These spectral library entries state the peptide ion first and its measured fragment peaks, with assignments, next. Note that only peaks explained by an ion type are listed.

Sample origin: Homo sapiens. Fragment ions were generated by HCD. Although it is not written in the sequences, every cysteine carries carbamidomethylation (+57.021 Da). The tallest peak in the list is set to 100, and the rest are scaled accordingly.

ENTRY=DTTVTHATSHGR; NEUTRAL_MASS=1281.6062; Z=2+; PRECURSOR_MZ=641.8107
mz|abundance|assignment
628.3149|100|y6
866.4218|96|y8
300.1187|90|b3-H2O
765.3741|77|y7
557.2784|48|y5
383.1898|27|y7^2
965.4922|24|y9
399.1875|21|b4-H2O
456.2308|19|y4
175.1191|15|y1
189.0868|14|a2
199.0708|14|b2-H2O
369.1993|13|y3
318.1284|12|b3
239.1133|12|int. TH
849.3924|10|y8-NH3
1066.5270|10|y10
173.1283|9|int. TV-CO
433.7128|9|y8^2
848.4024|8|y8-H2O
217.0819|8|b2
500.2343|7|b5-H2O
610.2999|7|y6-H2O
201.1231|7|int. TV
310.1515|7|int. THA
748.3416|7|y7-NH3
195.0871|6|int. HG
518.2429|6|b5
232.1400|6|y2
747.3595|6|y7-H2O
417.1967|5|b4
ID confidence: very high

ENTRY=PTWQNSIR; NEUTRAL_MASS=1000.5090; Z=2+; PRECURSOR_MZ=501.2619
mz|abundance|assignment
803.4151|100|y6
904.4635|71|y7
617.3380|47|y5
171.1128|36|a2
159.0916|25|Imm-W
489.2777|20|y4
199.1078|20|b2
175.1193|14|y1
600.3094|10|y5-NH3
786.3890|8|y6-NH3
367.1771|7|b3-H2O
472.2524|7|y4-NH3
260.1392|6|int. TW-CO
181.0971|4|b2-H2O
375.2349|4|y3
288.1345|4|int. TW
599.3286|3|y5-H2O
385.1855|3|b3
393.6981|2|y6-NH3^2
402.2122|2|y6^2
288.2026|2|y2
158.0930|2|y1-NH3
ID confidence: very high

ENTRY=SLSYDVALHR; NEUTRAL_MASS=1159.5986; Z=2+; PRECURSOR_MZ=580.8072
mz|abundance|assignment
960.4882|100|y8
173.1286|94|a2
710.3917|51|y6
496.3014|36|y4
595.3674|31|y5
873.4532|29|y7
201.1238|24|b2
480.7508|23|y8^2
223.1081|22|int. SY-CO
175.1191|20|y1
312.1776|14|y2
270.1447|13|b3-H2O
366.1285|12|int. SYD
425.2632|11|y3
136.0759|7|Imm-Y
288.1562|7|b3
693.3685|5|y6-NH3
251.1025|4|int. SY
295.1511|3|y2-NH3
ID confidence: very high

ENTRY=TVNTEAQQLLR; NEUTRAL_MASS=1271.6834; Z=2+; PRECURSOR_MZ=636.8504
mz|abundance|assignment
173.1283|100|a2
1072.5698|85|y9
728.4392|51|y6
857.4775|44|y7
958.5311|42|y8
201.1231|30|b2
1055.5502|22|y9-NH3
657.4029|19|y5
527.7886|17|y9-H2O^2
175.1189|10|y1
288.2012|9|y2
216.0984|7|int. NT
188.1026|5|int. NT-CO
401.2922|5|y3
ID confidence: very high

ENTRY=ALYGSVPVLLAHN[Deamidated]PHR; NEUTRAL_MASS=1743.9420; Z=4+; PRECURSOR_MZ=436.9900
mz|abundance|assignment
409.2290|100|y3
136.0754|62|Imm-Y
157.1330|34|a2
169.1331|32|int. VP-CO
175.1187|31|y1
577.8232|28|y10^2
732.3476|27|y6
479.7641|26|y8^2
197.1282|25|int. VP
310.2120|22|int. PVL
661.3129|21|y5
845.4305|17|y7
290.1127|17|int. YGS-H2O
331.1599|15|y5^2
524.2544|14|y4
185.1283|13|b2
308.1229|11|int. YGS
958.5243|11|y8
199.1796|11|int. LL-CO
366.6788|10|y6^2
249.1588|9|int. LY-CO
529.2987|9|y9^2
423.2182|9|y7^2
227.1744|8|int. LL
385.5513|8|y10^3
277.1536|8|int. LY
253.0932|8|int. HN[Deamidated]
324.1282|8|int. AHN[Deamidated]
221.0913|7|int. YG
235.1178|7|int. PH
205.1191|4|y3^2
ID confidence: very high